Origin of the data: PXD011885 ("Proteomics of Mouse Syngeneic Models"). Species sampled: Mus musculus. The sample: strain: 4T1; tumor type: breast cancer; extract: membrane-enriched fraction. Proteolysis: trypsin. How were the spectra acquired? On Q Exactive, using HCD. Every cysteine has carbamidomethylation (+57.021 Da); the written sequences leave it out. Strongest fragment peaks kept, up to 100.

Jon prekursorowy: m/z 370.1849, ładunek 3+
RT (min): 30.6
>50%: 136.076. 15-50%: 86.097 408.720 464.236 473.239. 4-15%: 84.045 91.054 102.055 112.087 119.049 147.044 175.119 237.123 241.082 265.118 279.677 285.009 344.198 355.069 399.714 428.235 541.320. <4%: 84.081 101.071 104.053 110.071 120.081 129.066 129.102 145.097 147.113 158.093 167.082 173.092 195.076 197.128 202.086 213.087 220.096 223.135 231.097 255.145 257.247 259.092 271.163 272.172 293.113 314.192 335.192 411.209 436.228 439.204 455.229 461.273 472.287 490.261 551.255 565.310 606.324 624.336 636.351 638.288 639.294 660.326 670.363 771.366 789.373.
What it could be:
  YEEEINRR - 0.99
Matched intensity: 74%; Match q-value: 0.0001; Order not fixed by the main ion series: N6-R7
Peak labels: imm. E-H2O (84.045), imm. L/I (86.097), imm. E (102.055), imm. R-NH3 (112.087), imm. Y (136.076), y1-NH3 (158.093), y1 (175.119), y3²⁺ (223.135), EE-CO internal (231.097), EE-H2O internal (241.082), EE internal (259.092), a2 (265.118), y4-NH3²⁺ (271.163), y4²⁺ (279.677), b2 (293.113), y2-NH3 (314.192), y5-H2O²⁺ (335.192), y5²⁺ (344.198), y6-H2O²⁺ (399.714), y6²⁺ (408.720), y3-NH3 (428.235), y7-H2O²⁺ (464.236), y7²⁺ (473.239), y4-NH3 (541.320), y5-NH3 (670.363)